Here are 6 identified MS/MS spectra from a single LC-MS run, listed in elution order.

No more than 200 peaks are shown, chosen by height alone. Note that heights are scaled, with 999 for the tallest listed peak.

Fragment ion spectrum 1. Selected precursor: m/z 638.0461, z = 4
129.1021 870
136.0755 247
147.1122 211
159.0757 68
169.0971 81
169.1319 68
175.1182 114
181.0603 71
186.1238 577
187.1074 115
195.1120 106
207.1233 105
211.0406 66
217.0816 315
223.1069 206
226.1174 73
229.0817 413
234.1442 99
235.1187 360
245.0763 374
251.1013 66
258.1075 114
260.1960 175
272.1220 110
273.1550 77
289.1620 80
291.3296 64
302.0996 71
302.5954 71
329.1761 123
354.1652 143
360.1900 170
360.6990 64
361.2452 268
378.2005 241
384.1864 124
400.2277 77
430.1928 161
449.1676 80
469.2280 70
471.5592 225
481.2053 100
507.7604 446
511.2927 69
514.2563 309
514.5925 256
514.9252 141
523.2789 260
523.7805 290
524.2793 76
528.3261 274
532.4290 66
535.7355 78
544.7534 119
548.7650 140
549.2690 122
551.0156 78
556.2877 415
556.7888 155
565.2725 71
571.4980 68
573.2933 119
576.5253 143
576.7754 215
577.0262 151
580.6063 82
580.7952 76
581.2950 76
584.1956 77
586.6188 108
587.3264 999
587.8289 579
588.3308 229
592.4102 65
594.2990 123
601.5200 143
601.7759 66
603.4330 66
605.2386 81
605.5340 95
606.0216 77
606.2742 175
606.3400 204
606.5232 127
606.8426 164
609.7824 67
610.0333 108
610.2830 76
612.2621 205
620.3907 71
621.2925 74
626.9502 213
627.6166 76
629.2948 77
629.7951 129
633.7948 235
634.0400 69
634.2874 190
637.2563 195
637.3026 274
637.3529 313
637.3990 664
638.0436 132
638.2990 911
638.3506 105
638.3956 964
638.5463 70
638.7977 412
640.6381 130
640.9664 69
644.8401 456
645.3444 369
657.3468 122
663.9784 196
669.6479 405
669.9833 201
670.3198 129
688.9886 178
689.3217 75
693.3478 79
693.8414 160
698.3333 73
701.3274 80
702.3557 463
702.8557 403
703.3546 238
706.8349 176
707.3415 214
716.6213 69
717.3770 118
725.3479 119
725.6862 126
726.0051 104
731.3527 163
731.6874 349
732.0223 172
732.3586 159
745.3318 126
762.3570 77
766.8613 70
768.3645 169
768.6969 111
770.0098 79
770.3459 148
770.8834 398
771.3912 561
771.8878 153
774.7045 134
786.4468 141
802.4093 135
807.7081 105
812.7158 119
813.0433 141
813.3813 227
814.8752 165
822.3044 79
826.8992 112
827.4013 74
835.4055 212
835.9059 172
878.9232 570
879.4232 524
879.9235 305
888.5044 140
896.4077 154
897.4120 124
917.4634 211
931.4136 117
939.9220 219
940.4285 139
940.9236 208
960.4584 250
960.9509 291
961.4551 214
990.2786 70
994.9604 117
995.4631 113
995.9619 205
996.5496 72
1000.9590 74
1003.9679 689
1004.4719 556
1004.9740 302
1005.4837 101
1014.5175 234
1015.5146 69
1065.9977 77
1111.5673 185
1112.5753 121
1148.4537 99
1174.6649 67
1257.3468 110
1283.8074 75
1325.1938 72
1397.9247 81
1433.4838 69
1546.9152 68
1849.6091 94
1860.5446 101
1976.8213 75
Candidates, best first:
1. (ac)-ADEGKSYSEHDDERVNFPQRK (99%)
Explained intensity: 44%
Cleavages seen: 14 of 20
Protein's organism: Homo sapiens
Annotation:
* 147.1122 = y1
* 528.3261 = y4
* 888.5044 = y7
* 587.3264 = y9^2+
* 644.8401 = y10^2+
* 702.3557 = y11^2+
* 770.8834 = y12^2+
* 514.2563 = y12^3+
* 835.4055 = y13^2+
* 878.9232 = y14^2+
* 960.4584 = y15^2+
* 640.6381 = y15^3+
* 1003.9679 = y16^2+
* 669.6479 = y16^3+
* 731.3527 = y18^3+
* 548.7650 = y18^4+
* 812.7158 = y20^3+
* 609.7824 = y20^4+
* 229.0817 = b2
* 272.1220 = b5^2+
* 129.1021 = y1-H2O
* 511.2927 = y4-NH3
* 693.3478 = y11-H2O^2+
* 693.8414 = y11-NH3^2+
* 826.8992 = y13-NH3^2+
* 994.9604 = y16-H2O^2+
* 612.2621 = b6-H2O
* 633.7948 = parent-NH3^4+
* 638.0436 = parent^4+
* 273.1550 = internal GKS
* 302.0996 = internal DEG
* 430.1928 = internal DEGK
* 136.0755 = immonium Y
* 514.5925 = y12^3+ isotope
* 514.9252 = y12^3+ 2nd isotope
* 587.8289 = y9^2+ isotope
* 588.3308 = y9^2+ 2nd isotope
* 610.0333 = y20^4+ isotope
* 610.2830 = y20^4+ 2nd isotope
* 634.0400 = parent-NH3^4+ isotope
* 634.2874 = parent-NH3^4+ 2nd isotope
* 640.9664 = y15^3+ isotope
* 645.3444 = y10^2+ isotope
* 669.9833 = y16^3+ isotope
* 670.3198 = y16^3+ 2nd isotope
* 702.8557 = y11^2+ isotope
* 703.3546 = y11^2+ 2nd isotope
* 731.6874 = y18^3+ isotope
* 732.0223 = y18^3+ 2nd isotope
* 732.3586 = y18^3+ 3rd isotope
* 771.3912 = y12^2+ isotope
* 771.8878 = y12^2+ 2nd isotope
* 813.0433 = y20^3+ isotope
* 813.3813 = y20^3+ 2nd isotope
* 827.4013 = y13-NH3^2+ isotope
* 835.9059 = y13^2+ isotope
* 879.4232 = y14^2+ isotope
* 879.9235 = y14^2+ 2nd isotope
* 995.4631 = y16-H2O^2+ isotope
* 995.9619 = y16-H2O^2+ 2nd isotope
* 1004.4719 = y16^2+ isotope
* 1004.9740 = y16^2+ 2nd isotope
* 1005.4837 = y16^2+ 3rd isotope

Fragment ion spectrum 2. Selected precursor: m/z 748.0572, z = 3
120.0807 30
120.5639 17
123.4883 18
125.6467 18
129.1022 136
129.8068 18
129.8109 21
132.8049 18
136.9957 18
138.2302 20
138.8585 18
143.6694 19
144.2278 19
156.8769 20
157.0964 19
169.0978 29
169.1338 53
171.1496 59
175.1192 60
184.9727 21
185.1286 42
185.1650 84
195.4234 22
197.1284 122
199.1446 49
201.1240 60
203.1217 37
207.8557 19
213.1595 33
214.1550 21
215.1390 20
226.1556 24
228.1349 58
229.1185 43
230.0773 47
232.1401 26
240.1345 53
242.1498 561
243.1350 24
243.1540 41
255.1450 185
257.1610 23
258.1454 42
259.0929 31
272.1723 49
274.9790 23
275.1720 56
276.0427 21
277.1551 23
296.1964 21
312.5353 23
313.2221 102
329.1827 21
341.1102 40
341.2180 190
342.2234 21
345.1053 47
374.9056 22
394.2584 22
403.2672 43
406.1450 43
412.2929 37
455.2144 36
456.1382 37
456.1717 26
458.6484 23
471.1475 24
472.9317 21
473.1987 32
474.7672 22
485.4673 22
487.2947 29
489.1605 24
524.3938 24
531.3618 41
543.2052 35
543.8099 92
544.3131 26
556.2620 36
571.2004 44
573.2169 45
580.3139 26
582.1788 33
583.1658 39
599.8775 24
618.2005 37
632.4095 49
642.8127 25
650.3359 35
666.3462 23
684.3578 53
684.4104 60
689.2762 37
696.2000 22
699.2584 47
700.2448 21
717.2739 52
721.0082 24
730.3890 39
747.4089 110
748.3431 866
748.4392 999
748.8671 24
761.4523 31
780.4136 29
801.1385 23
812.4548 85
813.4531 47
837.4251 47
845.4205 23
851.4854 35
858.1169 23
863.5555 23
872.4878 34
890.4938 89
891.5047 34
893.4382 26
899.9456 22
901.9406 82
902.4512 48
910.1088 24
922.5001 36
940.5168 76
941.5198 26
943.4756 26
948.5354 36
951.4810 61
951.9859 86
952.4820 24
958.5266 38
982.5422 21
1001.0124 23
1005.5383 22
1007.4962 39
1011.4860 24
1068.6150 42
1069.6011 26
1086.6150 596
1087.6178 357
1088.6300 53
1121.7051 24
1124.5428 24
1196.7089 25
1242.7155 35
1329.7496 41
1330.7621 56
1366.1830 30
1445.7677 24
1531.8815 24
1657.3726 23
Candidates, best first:
1. GALVVEDNDSGVPVEETKKQK (99%)
Explained intensity: 44%
Cleavages seen: 14 of 20
Protein's organism: Homo sapiens
Annotation:
* 275.1720 = y2
* 403.2672 = y3
* 531.3618 = y4
* 632.4095 = y5
* 761.4523 = y6
* 890.4938 = y7
* 1086.6150 = y9
* 543.8099 = y9^2+
* 1242.7155 = y11
* 1329.7496 = y12
* 837.4251 = y15^2+
* 901.9406 = y16^2+
* 951.4810 = y17^2+
* 1001.0124 = y18^2+
* 242.1498 = b3
* 341.2180 = b4
* 684.3578 = b7
* 129.1022 = y1-H2O
* 257.1610 = y2-H2O
* 258.1454 = y2-NH3
* 872.4878 = y7-H2O
* 1068.6150 = y9-H2O
* 893.4382 = y16-NH3^2+
* 666.3462 = b7-H2O
* 214.1550 = a3
* 313.2221 = a4
* 157.0964 = internal GV
* 169.1338 = internal VP-CO
* 171.1496 = internal VV-CO
* 185.1286 = internal AL
* 185.1650 = internal LV-CO
* 197.1284 = internal VP
* 199.1446 = internal VV
* 201.1240 = internal VE-CO
* 213.1595 = internal LV
* 229.1185 = internal VE
* 230.0773 = internal DN
* 259.0929 = internal EE
* 296.1964 = internal VPV
* 345.1053 = internal DND
* 455.2144 = internal PVEE
* 556.2620 = internal PVEET
* 243.1540 = b3 isotope
* 342.2234 = b4 isotope
* 544.3131 = y9^2+ isotope
* 891.5047 = y7 isotope
* 951.9859 = y17^2+ isotope
* 952.4820 = y17^2+ 2nd isotope
* 1087.6178 = y9 isotope
* 1088.6300 = y9 2nd isotope
* 1330.7621 = y12 isotope

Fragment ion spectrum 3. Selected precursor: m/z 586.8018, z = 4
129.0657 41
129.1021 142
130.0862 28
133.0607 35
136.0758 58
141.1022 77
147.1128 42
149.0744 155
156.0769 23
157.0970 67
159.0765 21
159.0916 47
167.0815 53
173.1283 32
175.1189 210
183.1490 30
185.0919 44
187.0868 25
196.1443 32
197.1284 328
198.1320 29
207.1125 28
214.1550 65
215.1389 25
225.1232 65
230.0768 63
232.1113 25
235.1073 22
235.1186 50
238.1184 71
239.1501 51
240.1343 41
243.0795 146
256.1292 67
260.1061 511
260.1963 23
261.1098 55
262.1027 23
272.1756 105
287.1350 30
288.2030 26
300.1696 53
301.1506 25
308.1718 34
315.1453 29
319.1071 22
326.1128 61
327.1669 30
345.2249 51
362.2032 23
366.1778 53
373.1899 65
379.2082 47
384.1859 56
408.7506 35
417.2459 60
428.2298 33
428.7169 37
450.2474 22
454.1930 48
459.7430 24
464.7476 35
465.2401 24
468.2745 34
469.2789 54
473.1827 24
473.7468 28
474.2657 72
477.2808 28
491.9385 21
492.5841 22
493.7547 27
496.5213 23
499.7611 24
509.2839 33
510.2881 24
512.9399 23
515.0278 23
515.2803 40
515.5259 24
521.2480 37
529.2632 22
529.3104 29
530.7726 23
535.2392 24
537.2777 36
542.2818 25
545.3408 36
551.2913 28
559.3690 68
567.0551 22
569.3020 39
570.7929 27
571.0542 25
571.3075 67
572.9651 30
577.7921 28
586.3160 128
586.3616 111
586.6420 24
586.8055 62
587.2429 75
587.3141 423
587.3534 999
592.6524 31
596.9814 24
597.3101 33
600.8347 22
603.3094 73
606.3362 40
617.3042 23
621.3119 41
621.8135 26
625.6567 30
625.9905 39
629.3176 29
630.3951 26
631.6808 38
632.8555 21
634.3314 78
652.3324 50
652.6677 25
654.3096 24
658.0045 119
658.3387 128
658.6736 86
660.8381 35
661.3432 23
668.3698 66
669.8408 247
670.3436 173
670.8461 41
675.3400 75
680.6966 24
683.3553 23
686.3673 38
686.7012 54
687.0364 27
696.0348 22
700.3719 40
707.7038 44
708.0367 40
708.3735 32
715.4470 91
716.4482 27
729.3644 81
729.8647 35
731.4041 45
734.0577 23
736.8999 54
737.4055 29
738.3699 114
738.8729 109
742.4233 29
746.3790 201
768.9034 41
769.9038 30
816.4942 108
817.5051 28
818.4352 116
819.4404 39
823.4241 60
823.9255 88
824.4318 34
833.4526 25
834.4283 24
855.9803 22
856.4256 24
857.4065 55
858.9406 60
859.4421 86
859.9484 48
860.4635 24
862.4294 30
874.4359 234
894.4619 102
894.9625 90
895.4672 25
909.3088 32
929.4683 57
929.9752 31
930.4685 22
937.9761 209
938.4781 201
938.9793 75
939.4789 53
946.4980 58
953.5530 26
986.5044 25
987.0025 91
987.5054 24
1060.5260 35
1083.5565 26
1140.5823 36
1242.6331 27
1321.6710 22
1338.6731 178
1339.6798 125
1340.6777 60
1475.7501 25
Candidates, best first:
1. MQLPSAAGLHPTGHQSKEELGR (99%)
Explained intensity: 40%
Cleavages seen: 18 of 21
Protein's organism: Homo sapiens
Annotation:
* 175.1189 = y1
* 345.2249 = y3
* 474.2657 = y4
* 603.3094 = y5
* 731.4041 = y6
* 818.4352 = y7
* 946.4980 = y8
* 473.7468 = y8^2+
* 1083.5565 = y9
* 542.2818 = y9^2+
* 1140.5823 = y10
* 570.7929 = y10^2+
* 621.3119 = y11^2+
* 1338.6731 = y12
* 669.8408 = y12^2+
* 738.3699 = y13^2+
* 492.5841 = y13^3+
* 823.4241 = y15^2+
* 858.9406 = y16^2+
* 572.9651 = y16^3+
* 894.4619 = y17^2+
* 937.9761 = y18^2+
* 625.6567 = y18^3+
* 986.5044 = y19^2+
* 658.0045 = y19^3+
* 493.7547 = y19^4+
* 260.1061 = b2
* 373.1899 = b3
* 929.4683 = y8-NH3
* 464.7476 = y8-H2O^2+
* 465.2401 = y8-NH3^2+
* 660.8381 = y12-H2O^2+
* 729.3644 = y13-H2O^2+
* 243.0795 = b2-NH3
* 232.1113 = a2
* 238.1184 = internal PSA-H2O
* 256.1292 = internal PSA
* 287.1350 = internal SAAG
* 308.1718 = internal GLH
* 327.1669 = internal PSAA
* 379.2082 = internal AGLH
* 384.1859 = internal PSAAG
* 521.2480 = internal PTGHQ
* 261.1098 = b2 isotope
* 621.8135 = y11^2+ isotope
* 625.9905 = y18^3+ isotope
* 658.3387 = y19^3+ isotope
* 658.6736 = y19^3+ 2nd isotope
* 661.3432 = y12-H2O^2+ isotope
* 670.3436 = y12^2+ isotope
* 670.8461 = y12^2+ 2nd isotope
* 729.8647 = y13-H2O^2+ isotope
* 738.8729 = y13^2+ isotope
* 819.4404 = y7 isotope
* 823.9255 = y15^2+ isotope
* 824.4318 = y15^2+ 2nd isotope
* 859.4421 = y16^2+ isotope
* 859.9484 = y16^2+ 2nd isotope
* 894.9625 = y17^2+ isotope
* 895.4672 = y17^2+ 2nd isotope
* 930.4685 = y8-NH3 isotope
* 938.4781 = y18^2+ isotope
* 938.9793 = y18^2+ 2nd isotope
* 939.4789 = y18^2+ 3rd isotope
* 1339.6798 = y12 isotope
* 1340.6777 = y12 2nd isotope

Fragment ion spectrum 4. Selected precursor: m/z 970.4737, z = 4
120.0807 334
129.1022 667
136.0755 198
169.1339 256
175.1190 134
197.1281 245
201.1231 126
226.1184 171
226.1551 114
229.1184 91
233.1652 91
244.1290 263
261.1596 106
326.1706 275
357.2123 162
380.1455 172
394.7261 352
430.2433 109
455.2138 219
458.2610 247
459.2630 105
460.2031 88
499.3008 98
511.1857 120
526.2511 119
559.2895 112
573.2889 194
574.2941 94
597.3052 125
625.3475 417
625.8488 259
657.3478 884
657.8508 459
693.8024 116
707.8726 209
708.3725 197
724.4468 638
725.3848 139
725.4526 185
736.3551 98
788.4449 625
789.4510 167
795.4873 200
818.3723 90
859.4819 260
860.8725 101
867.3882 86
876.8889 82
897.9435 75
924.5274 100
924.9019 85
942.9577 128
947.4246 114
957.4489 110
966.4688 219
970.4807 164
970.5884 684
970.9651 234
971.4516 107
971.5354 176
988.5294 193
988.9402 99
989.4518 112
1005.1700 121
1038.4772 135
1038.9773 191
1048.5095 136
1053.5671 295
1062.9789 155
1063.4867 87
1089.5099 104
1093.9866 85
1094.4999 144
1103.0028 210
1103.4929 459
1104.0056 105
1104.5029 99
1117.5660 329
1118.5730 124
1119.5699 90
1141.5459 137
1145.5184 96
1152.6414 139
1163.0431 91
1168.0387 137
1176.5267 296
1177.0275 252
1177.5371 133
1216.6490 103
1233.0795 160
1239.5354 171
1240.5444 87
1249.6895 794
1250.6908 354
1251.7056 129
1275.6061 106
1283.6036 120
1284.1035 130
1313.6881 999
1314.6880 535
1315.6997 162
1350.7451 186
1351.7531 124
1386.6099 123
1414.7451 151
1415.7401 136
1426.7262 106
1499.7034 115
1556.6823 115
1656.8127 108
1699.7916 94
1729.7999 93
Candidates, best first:
1. IDKTDYMVGSYGPRAEEYEFLTPVEEAPKGM(ox)LAR (99%)
Explained intensity: 72%
Cleavages seen: 19 of 33
Protein's organism: Homo sapiens
Annotation:
* 175.1190 = y1
* 788.4449 = y7
* 394.7261 = y7^2+
* 859.4819 = y8
* 430.2433 = y8^2+
* 988.5294 = y9
* 1117.5660 = y10
* 559.2895 = y10^2+
* 1216.6490 = y11
* 1313.6881 = y12
* 657.3478 = y12^2+
* 1414.7451 = y13
* 707.8726 = y13^2+
* 1048.5095 = y18^2+
* 229.1184 = b2
* 357.2123 = b3
* 458.2610 = b4
* 573.2889 = b5
* 736.3551 = b6
* 867.3882 = b7
* 966.4688 = b8
* 1038.4772 = b18^2+
* 1103.0028 = b19^2+
* 1176.5267 = b20^2+
* 1233.0795 = b21^2+
* 1283.6036 = b22^2+
* 499.3008 = y5-CH4SO
* 724.4468 = y7-CH4SO
* 795.4873 = y8-CH4SO
* 924.5274 = y9-CH4SO
* 1053.5671 = y10-CH4SO
* 1152.6414 = y11-CH4SO
* 1249.6895 = y12-CH4SO
* 625.3475 = y12-CH4SO^2+
* 1350.7451 = y13-CH4SO
* 1093.9866 = b19-H2O^2+
* 1094.4999 = b19-NH3^2+
* 1168.0387 = b20-NH3^2+
* 201.1231 = a2
* 169.1339 = internal PV-CO
* 197.1281 = internal PV
* 226.1551 = internal PK
* 233.1652 = internal FL-CO
* 244.1290 = internal DK
* 261.1596 = internal FL
* 326.1706 = internal PVE
* 380.1455 = internal TDY
* 455.2138 = internal PVEE
* 459.2630 = internal FLTP
* 460.2031 = internal DKTD
* 511.1857 = internal TDYM
* 526.2511 = internal PVEEA
* 120.0807 = immonium F
* 136.0755 = immonium Y
* 574.2941 = b5 isotope
* 625.8488 = y12-CH4SO^2+ isotope
* 657.8508 = y12^2+ isotope
* 708.3725 = y13^2+ isotope
* 725.4526 = y7-CH4SO isotope
* 789.4510 = y7 isotope
* 1038.9773 = b18^2+ isotope
* 1118.5730 = y10 isotope
* 1119.5699 = y10 2nd isotope
* 1177.0275 = b20^2+ isotope
* 1177.5371 = b20^2+ 2nd isotope
* 1250.6908 = y12-CH4SO isotope
* 1284.1035 = b22^2+ isotope
* 1314.6880 = y12 isotope
* 1315.6997 = y12 2nd isotope
* 1351.7531 = y13-CH4SO isotope
* 1415.7401 = y13 isotope

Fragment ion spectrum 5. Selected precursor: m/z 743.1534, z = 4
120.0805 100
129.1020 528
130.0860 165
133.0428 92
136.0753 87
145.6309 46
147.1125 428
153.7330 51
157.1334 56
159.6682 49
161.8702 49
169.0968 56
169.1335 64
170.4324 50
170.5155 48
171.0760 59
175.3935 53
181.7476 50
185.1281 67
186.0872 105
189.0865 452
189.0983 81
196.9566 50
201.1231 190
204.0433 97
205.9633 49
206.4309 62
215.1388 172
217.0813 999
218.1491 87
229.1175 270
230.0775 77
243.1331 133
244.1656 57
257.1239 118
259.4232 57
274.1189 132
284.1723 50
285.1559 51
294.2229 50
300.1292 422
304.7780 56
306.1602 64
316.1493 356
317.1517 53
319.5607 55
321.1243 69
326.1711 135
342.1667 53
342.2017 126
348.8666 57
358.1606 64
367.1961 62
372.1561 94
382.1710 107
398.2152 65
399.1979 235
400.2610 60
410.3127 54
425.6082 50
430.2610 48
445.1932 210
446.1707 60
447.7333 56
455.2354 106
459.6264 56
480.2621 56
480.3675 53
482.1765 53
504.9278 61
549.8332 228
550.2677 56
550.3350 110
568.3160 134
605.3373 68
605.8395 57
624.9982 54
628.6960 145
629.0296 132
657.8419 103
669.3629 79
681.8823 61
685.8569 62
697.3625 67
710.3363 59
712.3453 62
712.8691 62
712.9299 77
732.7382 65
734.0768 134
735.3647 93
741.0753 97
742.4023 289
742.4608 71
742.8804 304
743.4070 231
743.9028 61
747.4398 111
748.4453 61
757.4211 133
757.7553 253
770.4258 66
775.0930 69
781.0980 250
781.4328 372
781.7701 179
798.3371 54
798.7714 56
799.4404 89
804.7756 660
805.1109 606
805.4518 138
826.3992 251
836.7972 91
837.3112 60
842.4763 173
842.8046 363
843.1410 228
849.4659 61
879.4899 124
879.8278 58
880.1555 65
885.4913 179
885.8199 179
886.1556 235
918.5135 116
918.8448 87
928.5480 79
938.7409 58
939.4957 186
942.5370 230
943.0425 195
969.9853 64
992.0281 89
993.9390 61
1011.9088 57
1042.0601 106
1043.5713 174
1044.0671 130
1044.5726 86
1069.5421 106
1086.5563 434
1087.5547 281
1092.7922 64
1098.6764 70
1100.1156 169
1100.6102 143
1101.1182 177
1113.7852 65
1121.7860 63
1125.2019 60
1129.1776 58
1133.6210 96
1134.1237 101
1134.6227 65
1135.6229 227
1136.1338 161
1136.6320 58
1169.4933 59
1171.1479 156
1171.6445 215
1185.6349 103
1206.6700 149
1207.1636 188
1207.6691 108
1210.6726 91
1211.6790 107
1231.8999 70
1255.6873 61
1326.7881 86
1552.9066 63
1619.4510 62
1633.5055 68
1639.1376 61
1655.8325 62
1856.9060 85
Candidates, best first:
1. SEVELAAALSDKRGLESDVAELRAQLAK (99%)
Explained intensity: 53%
Cleavages seen: 15 of 27
Protein's organism: Homo sapiens
Annotation:
* 147.1125 = y1
* 218.1491 = y2
* 400.2610 = y7^2+
* 928.5480 = y8
* 1098.6764 = y10
* 549.8332 = y10^2+
* 942.5370 = y17^2+
* 628.6960 = y17^3+
* 1043.5713 = y19^2+
* 1100.1156 = y20^2+
* 1135.6229 = y21^2+
* 757.4211 = y21^3+
* 1171.1479 = y22^2+
* 781.0980 = y22^3+
* 1206.6700 = y23^2+
* 804.7756 = y23^3+
* 842.4763 = y24^3+
* 885.4913 = y25^3+
* 918.5135 = y26^3+
* 217.0813 = b2
* 316.1493 = b3
* 445.1932 = b4
* 685.8569 = b13^2+
* 129.1020 = y1-H2O
* 130.0860 = y1-NH3
* 201.1231 = y2-NH3
* 189.0865 = a2
* 157.1334 = internal LA-CO
* 185.1281 = internal LA
* 215.1388 = internal EL-CO
* 229.1175 = internal EV
* 243.1331 = internal EL
* 342.2017 = internal VEL
* 358.1606 = internal EVE
* 317.1517 = b3 isotope
* 550.3350 = y10^2+ isotope
* 629.0296 = y17^3+ isotope
* 757.7553 = y21^3+ isotope
* 781.4328 = y22^3+ isotope
* 781.7701 = y22^3+ 2nd isotope
* 805.1109 = y23^3+ isotope
* 805.4518 = y23^3+ 2nd isotope
* 842.8046 = y24^3+ isotope
* 843.1410 = y24^3+ 2nd isotope
* 885.8199 = y25^3+ isotope
* 886.1556 = y25^3+ 2nd isotope
* 918.8448 = y26^3+ isotope
* 943.0425 = y17^2+ isotope
* 1044.0671 = y19^2+ isotope
* 1044.5726 = y19^2+ 2nd isotope
* 1100.6102 = y20^2+ isotope
* 1101.1182 = y20^2+ 2nd isotope
* 1136.1338 = y21^2+ isotope
* 1136.6320 = y21^2+ 2nd isotope
* 1171.6445 = y22^2+ isotope
* 1207.1636 = y23^2+ isotope
* 1207.6691 = y23^2+ 2nd isotope

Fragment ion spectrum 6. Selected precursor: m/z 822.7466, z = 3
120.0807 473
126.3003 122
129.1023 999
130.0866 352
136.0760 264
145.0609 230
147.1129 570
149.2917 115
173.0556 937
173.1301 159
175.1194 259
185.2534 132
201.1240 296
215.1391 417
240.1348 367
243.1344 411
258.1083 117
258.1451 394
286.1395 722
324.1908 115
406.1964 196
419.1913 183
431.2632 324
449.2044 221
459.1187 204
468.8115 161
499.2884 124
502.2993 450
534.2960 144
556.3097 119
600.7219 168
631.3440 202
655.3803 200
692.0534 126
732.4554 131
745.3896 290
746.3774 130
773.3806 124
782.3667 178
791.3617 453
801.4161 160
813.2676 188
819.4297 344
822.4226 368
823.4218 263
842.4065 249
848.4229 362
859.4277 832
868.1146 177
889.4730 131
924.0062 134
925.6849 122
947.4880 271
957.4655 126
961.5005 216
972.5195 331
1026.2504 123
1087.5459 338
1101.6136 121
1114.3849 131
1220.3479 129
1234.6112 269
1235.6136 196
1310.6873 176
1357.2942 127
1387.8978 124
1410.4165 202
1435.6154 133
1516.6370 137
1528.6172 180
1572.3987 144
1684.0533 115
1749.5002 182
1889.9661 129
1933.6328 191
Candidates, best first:
1. (carb)-EIYEKIQEGVFDINNEANGIK (99%)
Explained intensity: 54%
Cleavages seen: 14 of 20
Protein's organism: Homo sapiens
Annotation:
* 147.1129 = y1
* 431.2632 = y4
* 502.2993 = y5
* 631.3440 = y6
* 745.3896 = y7
* 859.4277 = y8
* 972.5195 = y9
* 1087.5459 = y10
* 1234.6112 = y11
* 173.0556 = b1
* 286.1395 = b2
* 449.2044 = b3
* 819.4297 = b6
* 947.4880 = b7
* 129.1023 = y1-H2O
* 130.0866 = y1-NH3
* 842.4065 = y8-NH3
* 801.4161 = b6-H2O
* 145.0609 = a1
* 258.1451 = a2
* 258.1083 = internal QE
* 406.1964 = internal IYE
* 419.1913 = internal GVFD
* 499.2884 = internal EKIQ
* 534.2960 = internal IYEK
* 120.0807 = immonium F
* 136.0760 = immonium Y
* 1235.6136 = y11 isotope

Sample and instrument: The analysed material came from Homo sapiens. Experimental condition: clinical group: histologically normal; time: fetal; material: ovary; extract: basic reversed-phase peptide fractionation; method: basic reversed-phase fractionation, LTQ Orbitrap Elite; fraction: 24. Enzymatic digestion was performed using trypsin. The fragmentation method was HCD.